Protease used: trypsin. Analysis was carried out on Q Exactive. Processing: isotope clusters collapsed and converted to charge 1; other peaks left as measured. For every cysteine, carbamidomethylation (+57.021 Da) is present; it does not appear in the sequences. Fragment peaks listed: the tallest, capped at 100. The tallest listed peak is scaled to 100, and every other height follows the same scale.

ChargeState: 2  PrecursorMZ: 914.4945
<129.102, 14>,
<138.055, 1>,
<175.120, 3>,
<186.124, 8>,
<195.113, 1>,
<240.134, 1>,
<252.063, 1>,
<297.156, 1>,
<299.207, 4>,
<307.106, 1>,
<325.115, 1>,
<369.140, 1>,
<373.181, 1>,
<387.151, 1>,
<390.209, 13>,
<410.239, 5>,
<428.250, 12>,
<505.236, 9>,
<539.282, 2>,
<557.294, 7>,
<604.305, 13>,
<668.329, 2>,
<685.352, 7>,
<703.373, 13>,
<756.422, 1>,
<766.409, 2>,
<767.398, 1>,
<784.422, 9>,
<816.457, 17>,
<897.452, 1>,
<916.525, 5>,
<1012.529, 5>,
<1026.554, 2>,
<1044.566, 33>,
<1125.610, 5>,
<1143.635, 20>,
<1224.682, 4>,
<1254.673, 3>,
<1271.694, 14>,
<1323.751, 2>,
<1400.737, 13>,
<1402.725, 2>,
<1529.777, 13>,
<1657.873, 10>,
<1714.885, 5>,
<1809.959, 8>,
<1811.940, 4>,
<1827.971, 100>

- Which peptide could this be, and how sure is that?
  1) LGKEEQVEVLVVDNTR (prob. 0.99)

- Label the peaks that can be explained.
  y1+ (175.120); internal-GK (186.124); b3+ (299.207); internal-EEQ-H2O (369.140); y3-NH3+ (373.181); internal-EEQ (387.151); y3+ (390.209); b4-H2O+ (410.239); b4+ (428.250); y4+ (505.236); b5-H2O+ (539.282); b5+ (557.294); y5+ (604.305); b6-NH3+ (668.329); b6+ (685.352); y6+ (703.373); a7+ (756.422); b7-H2O+ (766.409); b7-NH3+ (767.398); b7+ (784.422); y7+ (816.457); b9+ (1012.529); y9-H2O+ (1026.554); y9+ (1044.566); b10+ (1125.610); y10+ (1143.635); b11+ (1224.682); y11-NH3+ (1254.673); y11+ (1271.694); b12+ (1323.751); y12+ (1400.737); y13+ (1529.777); y14+ (1657.873); y15+ (1714.885); parent+ (1827.971)

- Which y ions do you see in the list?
  y1, y3, y4, y5, y6, y7, y9, y10, y11, y12, y13, y14 and y15.

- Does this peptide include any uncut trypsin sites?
  Missed cleavages: 1; C-terminal to K3.